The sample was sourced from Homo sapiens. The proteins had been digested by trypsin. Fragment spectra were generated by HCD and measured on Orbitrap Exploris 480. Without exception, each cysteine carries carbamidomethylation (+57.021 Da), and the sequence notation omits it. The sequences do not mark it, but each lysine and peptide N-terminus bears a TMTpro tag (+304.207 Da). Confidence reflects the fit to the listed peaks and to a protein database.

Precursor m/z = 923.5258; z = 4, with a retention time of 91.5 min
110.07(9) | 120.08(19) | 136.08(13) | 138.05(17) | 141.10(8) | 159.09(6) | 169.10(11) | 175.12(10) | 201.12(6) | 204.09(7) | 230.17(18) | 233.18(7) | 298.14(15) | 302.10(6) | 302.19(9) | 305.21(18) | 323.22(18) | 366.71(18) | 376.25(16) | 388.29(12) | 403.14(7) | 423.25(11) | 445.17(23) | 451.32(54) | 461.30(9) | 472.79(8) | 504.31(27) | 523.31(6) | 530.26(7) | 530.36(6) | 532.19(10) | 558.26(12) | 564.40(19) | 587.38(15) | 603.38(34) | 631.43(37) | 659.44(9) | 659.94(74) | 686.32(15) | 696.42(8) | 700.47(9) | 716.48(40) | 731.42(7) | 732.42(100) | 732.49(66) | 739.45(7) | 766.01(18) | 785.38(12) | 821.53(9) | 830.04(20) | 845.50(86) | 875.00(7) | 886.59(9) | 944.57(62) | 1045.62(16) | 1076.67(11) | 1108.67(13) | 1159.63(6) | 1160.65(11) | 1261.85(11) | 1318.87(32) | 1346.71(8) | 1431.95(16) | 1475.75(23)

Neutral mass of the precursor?
3690.074 Da, found by subtracting 1.00728 from the m/z and multiplying the difference by 4.

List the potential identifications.
AQVEIVTDGEEPAEM[+15.9949]IQVLGPKPALK
Chance of being right: 0.99
Runners-up: nothing close

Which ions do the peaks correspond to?
141.10 (internal PA-CO); 169.10 (internal PA); 201.12 (internal VT); 298.14 (internal EPA); 302.10 (internal DGE); 305.21 (intact tag); 376.25 (b(1)); 403.14 (internal TDGE); 445.17 (internal PAEM[+15.9949]); 451.32 (y(1)); 504.31 (b(2)); 530.36 (internal PK); 558.26 (internal PAEM[+15.9949]I); 564.40 (y(2)); 587.38 (internal GPK); 603.38 (b(3)); 631.43 (y(6)²⁺); 659.94 (y(7)²⁺); 686.32 (internal PAEM[+15.9949]IQ); 700.47 (internal LGPK); 716.48 (y(8)²⁺); 732.42 (b(4)); 732.49 (y(4)); 739.45 (y(15)³⁺); 766.01 (y(9)²⁺); 821.53 (y(10)-NH3²⁺); 830.04 (y(10)²⁺); 845.50 (b(5)); 886.59 (y(11)²⁺); 944.57 (b(6)); 1045.62 (b(7)); 1076.67 (y(15)-CH4SO²⁺); 1108.67 (y(15)²⁺); 1160.65 (b(8)); 1261.85 (y(6)); 1318.87 (y(7)); 1346.71 (b(10)); 1431.95 (y(8)); 1475.75 (b(11))